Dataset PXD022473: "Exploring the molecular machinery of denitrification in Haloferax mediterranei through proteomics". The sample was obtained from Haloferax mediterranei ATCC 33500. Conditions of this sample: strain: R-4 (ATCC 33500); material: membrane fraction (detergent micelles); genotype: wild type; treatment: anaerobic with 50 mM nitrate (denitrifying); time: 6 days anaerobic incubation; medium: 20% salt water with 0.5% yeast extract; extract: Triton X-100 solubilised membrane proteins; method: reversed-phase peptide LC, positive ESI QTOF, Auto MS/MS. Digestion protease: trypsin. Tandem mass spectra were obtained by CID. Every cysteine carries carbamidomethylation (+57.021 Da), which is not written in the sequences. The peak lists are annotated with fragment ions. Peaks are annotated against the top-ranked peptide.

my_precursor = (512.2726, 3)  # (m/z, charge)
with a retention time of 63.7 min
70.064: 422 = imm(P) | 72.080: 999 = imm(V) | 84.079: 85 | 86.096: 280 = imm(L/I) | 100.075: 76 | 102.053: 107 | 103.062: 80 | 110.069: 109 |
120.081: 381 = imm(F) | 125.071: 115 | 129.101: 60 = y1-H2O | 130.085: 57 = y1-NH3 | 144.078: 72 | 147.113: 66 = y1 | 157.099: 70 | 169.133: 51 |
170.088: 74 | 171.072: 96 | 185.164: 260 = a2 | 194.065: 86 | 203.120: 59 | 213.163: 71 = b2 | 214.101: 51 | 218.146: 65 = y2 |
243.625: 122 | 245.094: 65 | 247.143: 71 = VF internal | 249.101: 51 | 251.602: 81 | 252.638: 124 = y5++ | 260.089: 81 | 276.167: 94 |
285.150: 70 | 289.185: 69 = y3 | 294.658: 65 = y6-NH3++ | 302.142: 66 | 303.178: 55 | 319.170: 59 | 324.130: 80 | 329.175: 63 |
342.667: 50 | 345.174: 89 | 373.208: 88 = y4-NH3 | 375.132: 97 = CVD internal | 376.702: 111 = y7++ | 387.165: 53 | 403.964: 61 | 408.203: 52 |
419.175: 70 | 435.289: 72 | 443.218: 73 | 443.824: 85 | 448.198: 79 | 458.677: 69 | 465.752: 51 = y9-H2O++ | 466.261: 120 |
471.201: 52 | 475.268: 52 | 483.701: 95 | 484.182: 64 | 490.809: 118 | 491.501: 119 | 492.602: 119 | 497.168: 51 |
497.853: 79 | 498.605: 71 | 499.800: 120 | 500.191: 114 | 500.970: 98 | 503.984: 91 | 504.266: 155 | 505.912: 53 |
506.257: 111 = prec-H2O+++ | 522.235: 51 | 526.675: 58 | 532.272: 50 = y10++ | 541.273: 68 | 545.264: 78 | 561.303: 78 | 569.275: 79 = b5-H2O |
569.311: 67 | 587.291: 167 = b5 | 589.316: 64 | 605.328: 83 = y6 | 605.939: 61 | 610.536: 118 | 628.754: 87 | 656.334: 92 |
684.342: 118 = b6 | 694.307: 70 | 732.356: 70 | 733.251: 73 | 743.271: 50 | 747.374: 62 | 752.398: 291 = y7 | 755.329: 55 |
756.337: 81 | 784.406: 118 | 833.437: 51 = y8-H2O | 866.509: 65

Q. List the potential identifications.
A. LVCVDPVFTNTAAK, probability 99%

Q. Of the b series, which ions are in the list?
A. b2, b5 and b6.

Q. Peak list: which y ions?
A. y1, y2, y3, y5, y6, y7 and y10.

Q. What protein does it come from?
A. Dimethylsulfoxide reductase (dmsA, I3R6N8), residues 263 to 276; the same sequence is also encoded elsewhere (other genes: 1).

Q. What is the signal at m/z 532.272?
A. The peak at m/z 532.272 is y10++: the last 10 residues (DPVFTNTAAK), charge 2+.